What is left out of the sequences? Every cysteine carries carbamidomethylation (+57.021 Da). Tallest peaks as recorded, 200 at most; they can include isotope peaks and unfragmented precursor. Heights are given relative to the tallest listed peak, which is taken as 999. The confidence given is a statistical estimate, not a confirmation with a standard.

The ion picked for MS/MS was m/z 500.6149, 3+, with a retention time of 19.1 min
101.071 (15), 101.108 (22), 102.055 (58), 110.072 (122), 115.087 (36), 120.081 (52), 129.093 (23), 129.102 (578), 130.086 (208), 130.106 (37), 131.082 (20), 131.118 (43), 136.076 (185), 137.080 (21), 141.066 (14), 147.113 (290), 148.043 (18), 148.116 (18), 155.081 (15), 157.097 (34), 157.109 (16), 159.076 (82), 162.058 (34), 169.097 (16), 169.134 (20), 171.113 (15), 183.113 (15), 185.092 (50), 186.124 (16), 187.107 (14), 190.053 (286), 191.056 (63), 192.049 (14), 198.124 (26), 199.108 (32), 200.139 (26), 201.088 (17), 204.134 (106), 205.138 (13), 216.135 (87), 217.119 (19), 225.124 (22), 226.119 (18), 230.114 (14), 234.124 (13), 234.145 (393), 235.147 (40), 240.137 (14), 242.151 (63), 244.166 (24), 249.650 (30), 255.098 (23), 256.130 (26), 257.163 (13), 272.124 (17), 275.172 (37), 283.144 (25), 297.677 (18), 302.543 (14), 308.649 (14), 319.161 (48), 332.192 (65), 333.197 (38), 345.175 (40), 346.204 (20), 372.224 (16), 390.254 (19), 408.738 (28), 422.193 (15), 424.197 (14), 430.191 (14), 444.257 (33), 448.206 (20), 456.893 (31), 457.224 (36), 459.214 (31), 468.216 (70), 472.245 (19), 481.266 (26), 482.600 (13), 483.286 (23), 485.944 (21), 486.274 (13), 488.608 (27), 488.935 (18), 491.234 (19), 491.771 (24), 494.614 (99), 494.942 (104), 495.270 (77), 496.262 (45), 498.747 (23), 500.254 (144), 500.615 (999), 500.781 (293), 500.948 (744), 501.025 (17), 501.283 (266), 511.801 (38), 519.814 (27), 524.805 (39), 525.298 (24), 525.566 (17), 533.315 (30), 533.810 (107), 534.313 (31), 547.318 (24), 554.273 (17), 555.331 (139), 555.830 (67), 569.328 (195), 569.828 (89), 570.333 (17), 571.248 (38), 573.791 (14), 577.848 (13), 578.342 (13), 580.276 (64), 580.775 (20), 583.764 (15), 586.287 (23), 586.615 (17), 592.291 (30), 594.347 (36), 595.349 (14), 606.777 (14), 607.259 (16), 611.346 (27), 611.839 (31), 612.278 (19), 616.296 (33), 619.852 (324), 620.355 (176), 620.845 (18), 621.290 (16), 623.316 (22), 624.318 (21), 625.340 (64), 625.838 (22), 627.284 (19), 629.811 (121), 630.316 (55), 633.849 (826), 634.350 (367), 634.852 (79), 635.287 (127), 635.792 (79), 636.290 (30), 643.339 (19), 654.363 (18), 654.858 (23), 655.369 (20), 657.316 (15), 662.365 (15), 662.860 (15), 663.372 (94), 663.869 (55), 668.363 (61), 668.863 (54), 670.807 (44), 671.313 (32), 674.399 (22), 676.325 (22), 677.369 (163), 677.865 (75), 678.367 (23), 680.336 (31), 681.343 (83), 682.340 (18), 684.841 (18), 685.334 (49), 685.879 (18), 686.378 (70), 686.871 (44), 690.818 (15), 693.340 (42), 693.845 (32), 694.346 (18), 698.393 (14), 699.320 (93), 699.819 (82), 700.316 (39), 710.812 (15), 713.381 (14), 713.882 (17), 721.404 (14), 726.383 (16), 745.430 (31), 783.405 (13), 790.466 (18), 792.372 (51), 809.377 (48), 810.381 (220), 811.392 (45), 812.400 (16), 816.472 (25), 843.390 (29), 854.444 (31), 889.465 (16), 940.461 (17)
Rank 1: RGQRLPVTGTAESK - high
Calculated monoisotopic mass: 1498.8216 Da
Share of listed intensity explained: 51%
Backbone bonds with an ion: 9 of 13
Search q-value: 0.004
Protein match: Ankyrin-2 (ANK2, Q01484)
Residues: 2052-2065
Residues the ladder does not order: R1-R4, P6-V7
Annotated peaks:
immonium Q 101.071
immonium K 101.108
immonium E 102.055
y1-H2O 129.102
y1-NH3 130.086
y1-H2O isotope 130.106
y1 147.113
y1 isotope 148.116
y2-H2O 216.135
y2-NH3 217.119
internal GTA 230.114
y2 234.145
y2 isotope 235.147
b4++ 249.650
b5-NH3++ 297.677
y3-H2O 345.175
b6-NH3++ 346.204
b4-NH3 481.266
b9++ 483.286
precursor-H2O+++ 494.614
precursor-NH3+++ 494.942
precursor+++ 500.615
precursor+++ isotope 500.948
precursor+++ 2nd isotope 501.283
b10-H2O++ 524.805
b10-NH3++ 525.298
b10++ 533.810
b10++ isotope 534.313
b11++ 569.328
b11++ isotope 569.828
b11++ 2nd isotope 570.333
y6 592.291
b5-NH3 594.347
b5-NH3 isotope 595.349
b12-NH3++ 625.340
b12-NH3++ isotope 625.838
b12++ 633.849
b12++ isotope 634.350
b12++ 2nd isotope 634.852
b13-H2O++ 668.363
b13-H2O++ isotope 668.863
b13++ 677.369
b13++ isotope 677.865
b13++ 2nd isotope 678.367
y7 693.340
y7 isotope 694.346
b7-NH3 790.466
y9 889.465

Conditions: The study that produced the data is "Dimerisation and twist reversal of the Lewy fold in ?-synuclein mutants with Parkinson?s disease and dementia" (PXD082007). The sample was sourced from Homo sapiens. Experimental condition: material: brain; extract: sarkosyl-insoluble fraction; clinical group: Parkinson's disease; method: label-free LC-MS/MS, Q Exactive Plus. Cleaved with trypsin. MS/MS fragmentation: HCD.